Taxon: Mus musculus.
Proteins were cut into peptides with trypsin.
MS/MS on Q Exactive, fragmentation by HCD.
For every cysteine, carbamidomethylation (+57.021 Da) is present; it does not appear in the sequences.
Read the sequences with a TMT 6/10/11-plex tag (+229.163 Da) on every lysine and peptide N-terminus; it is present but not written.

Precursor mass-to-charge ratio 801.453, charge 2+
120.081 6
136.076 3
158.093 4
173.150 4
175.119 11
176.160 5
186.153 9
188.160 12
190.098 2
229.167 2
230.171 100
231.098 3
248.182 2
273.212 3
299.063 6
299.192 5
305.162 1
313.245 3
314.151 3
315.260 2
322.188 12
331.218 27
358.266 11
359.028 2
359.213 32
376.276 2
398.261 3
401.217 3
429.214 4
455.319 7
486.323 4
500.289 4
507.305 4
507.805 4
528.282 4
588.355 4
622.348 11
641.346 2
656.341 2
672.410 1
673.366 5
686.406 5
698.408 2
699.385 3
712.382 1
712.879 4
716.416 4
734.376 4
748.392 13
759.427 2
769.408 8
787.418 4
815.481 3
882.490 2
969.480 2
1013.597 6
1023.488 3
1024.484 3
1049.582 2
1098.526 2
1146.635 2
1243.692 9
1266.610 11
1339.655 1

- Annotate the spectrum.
  y2 +PD 231.098, y3 +K 588.355, y4 +Q 716.416, y5 +V 815.481, y7 +SF 1049.582, y8 +P 1146.635, y9 +P 1243.692, y9^2 622.348, b1 +E 359.213, b5 787.418, b8^2 +VQK 686.406, y4-H2O 698.408, y4-NH3 699.385, b5-H2O 769.408, a1 331.218, a5 759.427, PPSF internal 429.214, PPSFV internal 528.282, PPSFVQ internal 656.341, imm F 120.081, cleaved tag 230.171

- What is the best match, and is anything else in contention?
  1. EPPSFVQKPD: confident

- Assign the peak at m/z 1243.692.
  The peak at m/z 1243.692 is y9: the last 9 residues (PPSFVQKPD), charge 1+.

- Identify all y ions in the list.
  y2, y3, y4, y5, y7, y8 and y9.

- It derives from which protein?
  Titin (Ttn, A2ASS6), residues 8661 to 8670.